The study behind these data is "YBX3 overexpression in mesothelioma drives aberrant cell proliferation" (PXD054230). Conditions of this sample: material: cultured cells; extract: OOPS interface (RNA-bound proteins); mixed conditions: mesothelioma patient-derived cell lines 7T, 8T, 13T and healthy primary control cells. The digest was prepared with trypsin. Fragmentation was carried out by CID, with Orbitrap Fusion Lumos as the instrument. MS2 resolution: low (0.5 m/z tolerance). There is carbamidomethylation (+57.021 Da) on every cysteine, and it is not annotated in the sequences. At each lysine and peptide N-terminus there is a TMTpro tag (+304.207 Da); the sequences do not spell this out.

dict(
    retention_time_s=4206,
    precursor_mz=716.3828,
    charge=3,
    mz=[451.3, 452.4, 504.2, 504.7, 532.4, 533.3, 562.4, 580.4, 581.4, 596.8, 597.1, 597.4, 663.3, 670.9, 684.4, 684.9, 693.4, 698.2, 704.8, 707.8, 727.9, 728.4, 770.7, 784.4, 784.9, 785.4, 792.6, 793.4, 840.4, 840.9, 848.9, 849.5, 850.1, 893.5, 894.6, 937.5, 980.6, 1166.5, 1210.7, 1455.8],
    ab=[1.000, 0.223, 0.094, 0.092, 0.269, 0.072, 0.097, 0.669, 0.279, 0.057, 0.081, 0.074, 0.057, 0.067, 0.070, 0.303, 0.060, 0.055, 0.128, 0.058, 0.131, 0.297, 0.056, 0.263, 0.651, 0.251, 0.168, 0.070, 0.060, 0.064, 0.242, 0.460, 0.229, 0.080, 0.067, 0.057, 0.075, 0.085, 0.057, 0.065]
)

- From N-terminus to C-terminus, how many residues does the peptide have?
  It contains 13 residues.

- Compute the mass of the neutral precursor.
  First m/z − 1.00728, then × 3: 2146.127 Da.

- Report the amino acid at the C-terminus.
  It is lysine (K).

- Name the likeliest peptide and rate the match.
  NLPYTSTEEDLEK
P(correct): 0.99

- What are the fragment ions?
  {"y1": 451.3, "y2": 580.4, "y2 isotope": 581.4, "b2": 532.4, "b11++": 784.4, "b12++": 848.9, "y1 isotope": 452.4, "b4": 792.6, "b10++": 727.9, "y2-H2O": 562.4, "b5": 893.5, "b6": 980.6, "b2 isotope": 533.3, "y3": 693.4, "b8": 1210.7, "y5": 937.5, "b8-H2O++": 596.8}

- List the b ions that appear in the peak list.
  b2, b4, b5, b6, b8, b10, b11 and b12.

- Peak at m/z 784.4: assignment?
  The m/z 784.4 peak is b11++, meaning the first 11 residues (NLPYTSTEEDL), charge 2+.

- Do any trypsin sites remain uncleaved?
  No missed cleavages.

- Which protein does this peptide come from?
  Probable RNA-binding protein 19 (RBM19, Q9Y4C8), residues 408 to 420.